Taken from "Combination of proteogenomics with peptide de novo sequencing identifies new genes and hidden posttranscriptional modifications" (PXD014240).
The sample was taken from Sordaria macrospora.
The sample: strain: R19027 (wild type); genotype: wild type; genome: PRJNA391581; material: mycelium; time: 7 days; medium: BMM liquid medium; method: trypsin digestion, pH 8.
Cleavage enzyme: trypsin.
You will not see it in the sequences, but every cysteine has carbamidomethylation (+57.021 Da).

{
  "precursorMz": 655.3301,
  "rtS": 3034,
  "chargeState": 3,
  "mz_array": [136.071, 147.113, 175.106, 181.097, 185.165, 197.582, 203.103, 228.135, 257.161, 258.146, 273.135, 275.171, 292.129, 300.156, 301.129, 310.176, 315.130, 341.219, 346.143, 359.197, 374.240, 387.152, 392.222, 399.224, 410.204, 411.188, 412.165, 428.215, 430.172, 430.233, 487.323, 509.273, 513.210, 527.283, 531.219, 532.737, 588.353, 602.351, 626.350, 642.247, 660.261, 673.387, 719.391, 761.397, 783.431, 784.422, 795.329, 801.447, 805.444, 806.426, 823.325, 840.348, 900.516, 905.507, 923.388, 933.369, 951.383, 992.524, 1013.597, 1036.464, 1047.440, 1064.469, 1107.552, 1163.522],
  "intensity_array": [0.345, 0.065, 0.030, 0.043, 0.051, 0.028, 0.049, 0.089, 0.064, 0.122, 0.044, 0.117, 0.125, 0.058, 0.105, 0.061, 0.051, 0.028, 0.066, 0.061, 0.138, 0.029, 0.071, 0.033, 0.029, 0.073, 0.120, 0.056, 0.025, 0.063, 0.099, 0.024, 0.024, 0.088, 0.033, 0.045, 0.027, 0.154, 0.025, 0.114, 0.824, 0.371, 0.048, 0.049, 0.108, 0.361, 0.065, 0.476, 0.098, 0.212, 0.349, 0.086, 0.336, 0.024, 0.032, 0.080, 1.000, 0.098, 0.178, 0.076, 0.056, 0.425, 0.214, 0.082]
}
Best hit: HYETEYQLVQADLVQK [99%]
Chemical formula: C88H134N22O29
Error: -0.1 ppm
Bonds covered: 14 of 15
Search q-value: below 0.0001
Species: Sordaria macrospora
Order taken from the database: H1-Y2
Labelled peaks:
- 147.113: y1
- 228.135: VQ internal
- 257.161: y2-H2O
- 258.146: y2-NH3
- 273.135: a2
- 275.171: y2
- 292.129: YQ internal
- 300.156: ADL internal
- 301.129: b2
- 315.130: QAD internal
- 341.219: QLV internal
- 374.240: y3
- 392.222: y7-H2O^2+
- 399.224: ADLV internal
- 412.165: b6^2+
- 428.215: QADL internal
- 430.172: b3
- 487.323: y4
- 513.210: b4-H2O
- 531.219: b4
- 532.737: b8^2+
- 602.351: y5
- 642.247: b5-H2O
- 660.261: b5
- 673.387: y6
- 783.431: y7-H2O
- 784.422: y7-NH3
- 795.329: a6
- 801.447: y7
- 823.325: b6
- 900.516: y8
- 923.388: a7
- 933.369: b7-H2O
- 951.383: b7
- 1013.597: y9
- 1047.440: b8-NH3
- 1064.469: b8